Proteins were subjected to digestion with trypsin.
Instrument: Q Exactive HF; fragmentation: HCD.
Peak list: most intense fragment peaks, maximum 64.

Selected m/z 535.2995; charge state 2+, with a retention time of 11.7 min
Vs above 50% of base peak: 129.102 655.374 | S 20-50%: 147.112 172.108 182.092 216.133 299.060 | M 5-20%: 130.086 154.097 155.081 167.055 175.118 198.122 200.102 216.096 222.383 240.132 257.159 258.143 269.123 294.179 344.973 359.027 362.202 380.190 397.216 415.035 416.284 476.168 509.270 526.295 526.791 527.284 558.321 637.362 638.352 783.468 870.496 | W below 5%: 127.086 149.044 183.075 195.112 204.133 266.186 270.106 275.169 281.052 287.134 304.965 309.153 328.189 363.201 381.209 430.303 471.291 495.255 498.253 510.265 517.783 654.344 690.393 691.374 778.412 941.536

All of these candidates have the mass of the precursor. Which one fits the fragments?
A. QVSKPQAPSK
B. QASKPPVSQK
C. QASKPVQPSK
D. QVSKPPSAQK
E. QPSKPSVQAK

B. Matching b and y ions: 2 for A, 11 for B, 9 for C, 4 for D and 2 for E.

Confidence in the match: 0.99
Annotation: y1 at 147.112 | y2 at 275.169 | y3 at 362.202 | y5 at 558.321 | y6 at 655.374 | y6++ at 328.189 | y7 at 783.468 | y8 at 870.496 | y9 at 941.536 | b2 at 200.102 | b3 at 287.134 | y1-H2O at 129.102 | y1-NH3 at 130.086 | y2-H2O at 257.159 | y2-NH3 at 258.143 | y6-H2O at 637.362 | y6-NH3 at 638.352 | b2-H2O at 182.092 | b2-NH3 at 183.075 | b3-H2O at 269.123 | b3-NH3 at 270.106 | b4-H2O at 397.216 | b5-NH3 at 495.255 | b7-H2O at 690.393 | b7-NH3 at 691.374 | b8-NH3 at 778.412 | a2 at 172.108 | precursor-H2O++ at 526.295 | precursor-NH3++ at 526.791 | internal-PP at 195.112 | internal-SK-H2O at 198.122 | internal-SQ at 216.096 | internal-SK at 216.133 | internal-PPV at 294.179 | internal-PPVS at 381.209 | internal-PPVSQ at 509.270